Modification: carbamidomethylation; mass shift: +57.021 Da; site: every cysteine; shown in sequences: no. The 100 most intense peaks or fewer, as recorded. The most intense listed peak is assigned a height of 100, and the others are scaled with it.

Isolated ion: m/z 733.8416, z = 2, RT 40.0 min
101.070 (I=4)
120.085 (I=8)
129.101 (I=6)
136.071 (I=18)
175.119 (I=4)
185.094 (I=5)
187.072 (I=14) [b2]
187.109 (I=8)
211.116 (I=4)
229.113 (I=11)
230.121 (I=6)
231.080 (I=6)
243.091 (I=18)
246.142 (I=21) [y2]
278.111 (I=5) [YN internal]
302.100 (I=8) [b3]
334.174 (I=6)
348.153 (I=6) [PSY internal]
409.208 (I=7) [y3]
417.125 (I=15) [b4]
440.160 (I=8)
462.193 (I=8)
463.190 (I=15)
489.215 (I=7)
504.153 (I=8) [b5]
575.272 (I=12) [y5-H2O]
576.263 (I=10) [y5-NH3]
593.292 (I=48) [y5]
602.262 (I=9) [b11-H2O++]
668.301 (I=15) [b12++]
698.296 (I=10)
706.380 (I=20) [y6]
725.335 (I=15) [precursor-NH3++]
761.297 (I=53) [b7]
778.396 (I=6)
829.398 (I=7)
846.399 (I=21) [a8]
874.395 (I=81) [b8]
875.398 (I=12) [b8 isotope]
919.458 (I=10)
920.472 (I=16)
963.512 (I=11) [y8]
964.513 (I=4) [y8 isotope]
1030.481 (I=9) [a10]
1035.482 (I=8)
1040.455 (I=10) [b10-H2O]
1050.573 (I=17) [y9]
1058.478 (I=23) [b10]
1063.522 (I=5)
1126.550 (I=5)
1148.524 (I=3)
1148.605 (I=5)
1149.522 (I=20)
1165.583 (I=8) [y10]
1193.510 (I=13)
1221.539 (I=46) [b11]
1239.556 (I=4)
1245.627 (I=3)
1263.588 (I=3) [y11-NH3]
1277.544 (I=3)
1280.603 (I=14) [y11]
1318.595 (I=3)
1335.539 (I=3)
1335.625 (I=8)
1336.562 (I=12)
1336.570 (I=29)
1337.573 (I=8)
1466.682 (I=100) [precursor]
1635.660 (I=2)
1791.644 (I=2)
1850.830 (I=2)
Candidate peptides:
* DADDSTRLPSYNL - confident
Mods: none
Monoisotopic mass: 1465.6685 Da
Precursor mass error: +0.1 ppm
Cleavages seen: 9 of 12
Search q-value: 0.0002
Order taken from the database: D1-A2, T6-R7, P9-S10

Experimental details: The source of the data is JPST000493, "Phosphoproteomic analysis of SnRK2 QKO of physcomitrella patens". Experimental condition: organism: Physcomitrella patens. Proteins were digested with trypsin. Tandem mass spectra were obtained on TripleTOF 5600.